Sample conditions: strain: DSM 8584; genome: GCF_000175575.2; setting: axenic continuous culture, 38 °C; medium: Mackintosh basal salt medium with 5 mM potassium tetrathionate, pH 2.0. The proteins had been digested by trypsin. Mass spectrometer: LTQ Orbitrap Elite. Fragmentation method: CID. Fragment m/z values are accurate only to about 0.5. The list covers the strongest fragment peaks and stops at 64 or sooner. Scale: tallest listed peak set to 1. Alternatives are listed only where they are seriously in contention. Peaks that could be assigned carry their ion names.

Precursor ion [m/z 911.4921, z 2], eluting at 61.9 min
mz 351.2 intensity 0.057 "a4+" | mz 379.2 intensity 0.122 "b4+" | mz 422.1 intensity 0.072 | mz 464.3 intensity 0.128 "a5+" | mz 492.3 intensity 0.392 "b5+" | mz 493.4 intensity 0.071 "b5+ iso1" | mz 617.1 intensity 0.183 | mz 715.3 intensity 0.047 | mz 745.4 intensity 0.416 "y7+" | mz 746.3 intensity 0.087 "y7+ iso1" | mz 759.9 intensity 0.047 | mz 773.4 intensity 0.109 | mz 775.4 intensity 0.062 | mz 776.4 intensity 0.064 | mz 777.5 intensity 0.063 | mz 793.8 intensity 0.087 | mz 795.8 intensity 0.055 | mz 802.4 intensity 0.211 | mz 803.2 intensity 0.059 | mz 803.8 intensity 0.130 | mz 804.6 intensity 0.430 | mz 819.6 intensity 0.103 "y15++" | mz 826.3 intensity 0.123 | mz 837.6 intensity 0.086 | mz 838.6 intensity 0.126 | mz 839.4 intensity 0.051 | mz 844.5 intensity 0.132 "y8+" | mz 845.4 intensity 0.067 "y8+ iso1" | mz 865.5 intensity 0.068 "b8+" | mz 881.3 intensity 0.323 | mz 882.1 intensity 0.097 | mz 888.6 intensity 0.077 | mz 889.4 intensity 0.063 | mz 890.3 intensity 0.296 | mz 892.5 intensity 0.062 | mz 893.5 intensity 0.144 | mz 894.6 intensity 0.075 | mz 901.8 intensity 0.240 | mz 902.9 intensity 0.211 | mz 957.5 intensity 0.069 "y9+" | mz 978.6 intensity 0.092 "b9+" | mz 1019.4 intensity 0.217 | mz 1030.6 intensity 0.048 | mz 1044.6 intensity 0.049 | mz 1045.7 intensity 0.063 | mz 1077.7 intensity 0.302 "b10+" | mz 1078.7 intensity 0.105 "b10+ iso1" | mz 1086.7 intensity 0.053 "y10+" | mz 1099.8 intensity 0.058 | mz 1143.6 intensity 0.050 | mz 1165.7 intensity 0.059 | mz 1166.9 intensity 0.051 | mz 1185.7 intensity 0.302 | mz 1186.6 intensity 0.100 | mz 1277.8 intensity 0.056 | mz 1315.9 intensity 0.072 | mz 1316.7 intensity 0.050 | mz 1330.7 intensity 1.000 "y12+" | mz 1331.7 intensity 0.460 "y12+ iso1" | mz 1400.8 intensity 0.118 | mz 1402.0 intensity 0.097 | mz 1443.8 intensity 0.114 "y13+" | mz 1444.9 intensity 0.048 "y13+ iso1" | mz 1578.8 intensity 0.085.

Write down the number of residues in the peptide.
A total of 17 residues.

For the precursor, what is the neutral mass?
The calculation (m/z − 1.00728) × 2 returns 1820.970 Da.

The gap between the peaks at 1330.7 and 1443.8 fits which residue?
The interval measures 113.1 and matches leucine or isoleucine (L/I), residue mass 113.1.

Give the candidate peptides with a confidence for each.
LAGHLPFEIVPGEGMVR - very strong